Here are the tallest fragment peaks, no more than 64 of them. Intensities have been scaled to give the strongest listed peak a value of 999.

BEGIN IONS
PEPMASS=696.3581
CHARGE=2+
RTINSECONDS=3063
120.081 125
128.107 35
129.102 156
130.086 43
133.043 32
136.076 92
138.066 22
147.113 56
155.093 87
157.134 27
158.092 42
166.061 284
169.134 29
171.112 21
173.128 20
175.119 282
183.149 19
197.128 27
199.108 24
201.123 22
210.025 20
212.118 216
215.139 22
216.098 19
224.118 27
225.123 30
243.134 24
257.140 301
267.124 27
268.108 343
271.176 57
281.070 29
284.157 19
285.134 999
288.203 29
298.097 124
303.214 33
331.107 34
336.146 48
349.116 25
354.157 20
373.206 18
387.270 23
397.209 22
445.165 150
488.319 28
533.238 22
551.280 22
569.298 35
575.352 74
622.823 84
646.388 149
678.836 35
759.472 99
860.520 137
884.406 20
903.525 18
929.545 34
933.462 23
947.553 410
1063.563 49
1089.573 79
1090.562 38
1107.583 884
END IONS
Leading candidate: FHC[Carbamidomethyl]STLASTVLR
Reliability: 99%
Other candidates: none found
PTMs: carbamidomethylation on C3; Share of listed intensity explained: 69%; Cleavages seen: 11 of 11; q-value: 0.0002; Observed mass: 1390.702 Da; Order not fixed by the main ion series: none
Identified fragments: 285.134 -> b2, 1107.583 -> y10, 947.553 -> y9, 257.140 -> a2, 175.119 -> y1, 445.165 -> b3, 646.388 -> y6, 860.520 -> y8, 120.081 -> imm(F), 298.097 -> int. HC[Carbamidomethyl], 759.472 -> y7, 622.823 -> y11^2, 1089.573 -> y10-H2O, 575.352 -> y5, 271.176 -> y2-NH3, 158.092 -> y1-NH3, 1090.562 -> y10-NH3, 929.545 -> y9-H2O, 331.107 -> int. C[Carbamidomethyl]ST-H2O, 133.043 -> imm(C(cam)), 288.203 -> y2, 488.319 -> y4, 267.124 -> b2-H2O, 197.128 -> int. TL-H2O, 349.116 -> int. C[Carbamidomethyl]ST, 387.270 -> y3, 201.123 -> int. TV, 215.139 -> int. TL, 173.128 -> int. TV-CO, 373.206 -> int. STLA

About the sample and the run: The peptides result from digestion with trypsin. For these measurements the instrument was Q Exactive.